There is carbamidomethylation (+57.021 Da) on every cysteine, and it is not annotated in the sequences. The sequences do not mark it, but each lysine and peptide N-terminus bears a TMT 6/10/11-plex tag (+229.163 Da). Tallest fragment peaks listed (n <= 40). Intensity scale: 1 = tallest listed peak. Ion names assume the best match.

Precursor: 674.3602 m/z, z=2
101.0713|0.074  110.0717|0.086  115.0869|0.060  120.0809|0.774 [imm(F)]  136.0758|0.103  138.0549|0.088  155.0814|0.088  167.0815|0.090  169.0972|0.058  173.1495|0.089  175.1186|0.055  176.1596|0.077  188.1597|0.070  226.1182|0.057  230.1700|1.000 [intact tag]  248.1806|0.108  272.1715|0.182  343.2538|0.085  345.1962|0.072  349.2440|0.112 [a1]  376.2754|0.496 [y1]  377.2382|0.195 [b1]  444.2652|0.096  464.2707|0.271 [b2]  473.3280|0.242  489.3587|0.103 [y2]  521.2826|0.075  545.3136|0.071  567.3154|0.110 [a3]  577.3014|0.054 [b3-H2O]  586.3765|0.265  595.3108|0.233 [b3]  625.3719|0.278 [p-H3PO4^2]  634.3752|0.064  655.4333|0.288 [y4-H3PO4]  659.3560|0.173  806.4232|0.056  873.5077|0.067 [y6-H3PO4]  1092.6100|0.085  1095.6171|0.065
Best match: FSMPS(+79.97)LK
Probability: 0.99
Chemical formula: C53[13C]8H101N10[15N]2O17PS
Bonds covered: 5 of 6
Protein: Neuroblast differentiation-associated protein AHNAK (AHNAK, Q09666)
Protein's organism: Homo sapiens
Observed mass: 1346.706 Da
Order not fixed by the main ion series: P4-S5

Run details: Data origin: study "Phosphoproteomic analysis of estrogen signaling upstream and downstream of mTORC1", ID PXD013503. Sample from Homo sapiens. Sample conditions: strain: MCF-7; material: cells; mixed conditions: estrogen; estrogen plus rapamycin. Data were collected on Q Exactive.